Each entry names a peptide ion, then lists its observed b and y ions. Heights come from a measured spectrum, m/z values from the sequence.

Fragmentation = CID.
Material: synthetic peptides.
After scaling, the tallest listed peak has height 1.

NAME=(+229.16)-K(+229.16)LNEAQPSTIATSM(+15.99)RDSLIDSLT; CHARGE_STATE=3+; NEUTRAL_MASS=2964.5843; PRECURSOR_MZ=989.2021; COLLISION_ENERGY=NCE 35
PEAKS
407.781|0.04 "b3 2+"
435.209|0.01 "y4"
472.302|0.11 "b4 2+"
507.821|0.10 "b5 2+"
548.293|0.01 "y5"
571.850|0.60 "b6 2+"
587.428|0.04 "b1"
620.377|0.04 "b7 2+"
661.377|0.01 "y6"
663.893|0.08 "b8 2+"
677.830|0.01 "y12 2+"
700.512|0.05 "b2"
713.348|0.03 "y13 2+"
714.417|0.13 "b9 2+"
748.409|0.04 "y7"
769.890|0.04 "y14 2+"
770.959|0.18 "b10 2+"
806.477|0.39 "b11 2+"
814.555|0.03 "b3"
820.414|0.03 "y15 2+"
857.001|0.13 "b12 2+"
863.436|0.03 "y8"
900.517|0.10 "b13 2+"
912.456|1.00 "y17 2+"
943.598|1.00 "b4"
974.035|0.05 "b14 2+"
976.486|0.04 "y18 2+"
1014.635|0.07 "b5"
1019.537|0.05 "y9"
1052.085|0.07 "b15 2+"
1076.526|0.02 "y20 2+"
1109.599|0.15 "b16 2+"
1133.547|0.01 "y21 2+"
1142.693|0.31 "b6"
1153.115|0.05 "b17 2+"
1166.572|0.03 "y10"
1209.657|0.29 "b18 2+"
1253.604|0.08 "y11"
1266.199|0.37 "b19 2+"
1323.712|0.12 "b20 2+"
1326.778|0.05 "b8"
1354.652|0.10 "y12"
1367.228|0.12 "b21 2+"
1423.770|0.01 "b22 2+"
1425.689|0.09 "y13"
1427.826|0.03 "b9"
1538.773|0.03 "y14"
1540.910|0.02 "b10"
1823.906|0.07 "y17"
//

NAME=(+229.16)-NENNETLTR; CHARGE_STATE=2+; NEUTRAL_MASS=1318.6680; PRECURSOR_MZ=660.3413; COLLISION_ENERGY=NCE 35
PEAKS
276.167|0.06 "y2"
310.174|0.01 "y5 2+"
344.213|0.26 "b1"
367.196|0.03 "y6 2+"
389.251|0.07 "y3"
424.217|0.01 "y7 2+"
473.256|0.39 "b2"
488.738|0.06 "y8 2+"
490.298|0.90 "y4"
587.299|0.30 "b3"
619.341|0.16 "y5"
701.342|0.27 "b4"
733.384|0.11 "y6"
830.384|1.00 "b5"
847.427|0.51 "y7"
931.432|0.44 "b6"
976.469|0.26 "y8"
1044.516|0.34 "b7"
1145.564|0.31 "b8"
//

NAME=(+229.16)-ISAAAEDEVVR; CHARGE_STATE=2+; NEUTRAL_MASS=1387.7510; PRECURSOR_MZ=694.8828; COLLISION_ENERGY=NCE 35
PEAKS
274.187|0.02 "y2"
343.254|0.27 "b1"
373.256|0.17 "y3"
430.286|0.19 "b2"
501.323|0.20 "b3"
502.298|1.00 "y4"
572.361|0.29 "b4"
617.325|0.26 "y5"
643.398|0.28 "b5"
746.368|0.07 "y6"
772.440|0.36 "b6"
817.405|0.18 "y7"
887.467|1.00 "b7"
888.442|0.59 "y8"
959.479|0.21 "y9"
1016.510|0.41 "b8"
1046.511|0.85 "y10"
1115.578|0.28 "b9"
1214.647|0.24 "b10"
//

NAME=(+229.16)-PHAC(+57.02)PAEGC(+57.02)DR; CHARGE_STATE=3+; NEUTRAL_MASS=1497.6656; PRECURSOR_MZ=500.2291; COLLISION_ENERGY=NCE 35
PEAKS
175.119|0.08 "y1"
225.592|0.01 "y3 2+"
232.645|0.18 "b2 2+"
254.103|0.02 "y4 2+"
268.163|0.18 "b3 2+"
290.146|0.02 "y2"
318.624|0.02 "y5 2+"
327.223|0.01 "b1"
348.178|0.75 "b4 2+"
396.705|0.10 "b5 2+"
402.669|0.89 "y7 2+"
432.223|0.46 "b6 2+"
450.177|0.05 "y3"
464.282|0.56 "b2"
482.684|0.74 "y8 2+"
507.198|0.35 "y4"
518.203|0.05 "y9 2+"
525.255|0.05 "b8 2+"
535.319|0.42 "b3"
605.271|0.06 "b9 2+"
636.241|0.50 "y5"
662.784|0.19 "b10 2+"
695.350|0.69 "b4"
707.278|0.21 "y6"
804.331|1.00 "y7"
863.440|0.02 "b6"
964.361|0.03 "y8"
//

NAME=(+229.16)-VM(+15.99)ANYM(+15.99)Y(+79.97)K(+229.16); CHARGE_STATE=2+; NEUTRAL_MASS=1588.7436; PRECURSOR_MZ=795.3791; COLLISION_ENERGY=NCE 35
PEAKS
329.239|1.00 "b1"
376.276|0.27 "y1"
476.274|0.54 "b2"
547.311|0.34 "b3"
557.746|0.06 "y6 2+"
619.305|0.36 "y2"
631.263|0.02 "y7 2+"
661.354|0.71 "b4"
766.341|0.63 "y3"
824.417|0.44 "b5"
929.404|0.62 "y4"
971.453|0.17 "b6"
1043.447|0.68 "y5"
1114.484|0.62 "y6"
1214.482|0.26 "b7"
1261.520|0.73 "y7"
//

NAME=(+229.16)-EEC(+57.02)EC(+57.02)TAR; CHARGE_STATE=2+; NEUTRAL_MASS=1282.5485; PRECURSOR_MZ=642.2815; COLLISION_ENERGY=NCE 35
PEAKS
246.156|0.03 "y2"
347.204|0.06 "y3"
359.213|0.40 "b1"
463.179|0.06 "y7 2+"
488.255|0.56 "b2"
507.234|0.80 "y4"
636.277|0.05 "y5"
648.286|0.25 "b3"
777.329|1.00 "b4"
796.308|0.72 "y6"
925.350|0.45 "y7"
937.359|0.28 "b5"
1038.407|0.19 "b6"
1109.444|0.48 "b7"
//

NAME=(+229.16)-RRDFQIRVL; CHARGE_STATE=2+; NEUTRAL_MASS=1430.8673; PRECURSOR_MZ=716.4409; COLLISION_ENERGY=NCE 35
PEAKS
386.271|0.21 "b1"
387.271|0.05 "y3"
500.355|0.33 "y4"
523.309|0.02 "b6 2+"
523.809|0.05 "y8 2+"
542.372|0.33 "b2"
601.359|0.64 "b7 2+"
628.414|0.19 "y5"
650.894|0.90 "b8 2+"
657.399|0.24 "b3"
775.482|1.00 "y6"
804.468|0.03 "b4"
890.509|0.74 "y7"
932.526|0.03 "b5"
1045.610|0.02 "b6"
1046.611|0.16 "y8"
//

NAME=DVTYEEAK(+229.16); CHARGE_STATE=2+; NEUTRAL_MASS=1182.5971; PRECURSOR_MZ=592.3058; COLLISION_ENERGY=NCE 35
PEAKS
215.103|0.06 "b2"
316.150|0.12 "b3"
376.276|1.00 "y1"
434.734|0.10 "y5 2+"
447.313|0.39 "y2"
479.214|0.13 "b4"
485.258|0.49 "y6 2+"
534.792|0.07 "y7 2+"
576.355|0.50 "y3"
608.256|0.13 "b5"
705.398|0.41 "y4"
737.299|0.30 "b6"
808.336|0.38 "b7"
868.461|0.12 "y5"
969.509|0.05 "y6"
//

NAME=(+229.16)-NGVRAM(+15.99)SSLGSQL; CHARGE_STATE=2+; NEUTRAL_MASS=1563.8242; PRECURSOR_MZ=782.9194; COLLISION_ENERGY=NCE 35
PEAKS
604.330|0.20 "y6"
653.343|0.20 "b11 2+"
717.372|1.00 "b12 2+"
727.441|0.20 "b5"
//

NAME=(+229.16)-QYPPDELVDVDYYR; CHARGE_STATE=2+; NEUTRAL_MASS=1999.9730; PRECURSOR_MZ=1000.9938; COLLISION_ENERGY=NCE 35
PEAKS
338.182|0.02 "y2"
358.229|0.54 "b1"
501.246|0.76 "y3"
521.292|0.86 "b2"
521.764|0.27 "y8 2+"
586.285|0.05 "y9 2+"
616.273|0.07 "y4"
618.345|0.05 "b3"
643.799|0.03 "y10 2+"
692.325|0.02 "y11 2+"
715.341|0.89 "y5"
740.851|0.12 "y12 2+"
822.383|0.02 "y13 2+"
830.425|0.86 "b5"
929.436|0.10 "y7"
959.467|0.20 "b6"
1042.520|0.15 "y8"
1072.551|0.12 "b7"
1171.620|0.77 "b8"
1286.647|0.73 "b9"
1383.643|0.19 "y11"
1385.715|0.12 "b10"
1480.695|1.00 "y12"
1500.742|0.34 "b11"
1643.759|0.21 "y13"
1663.805|0.02 "b12"
1826.869|0.05 "b13"
//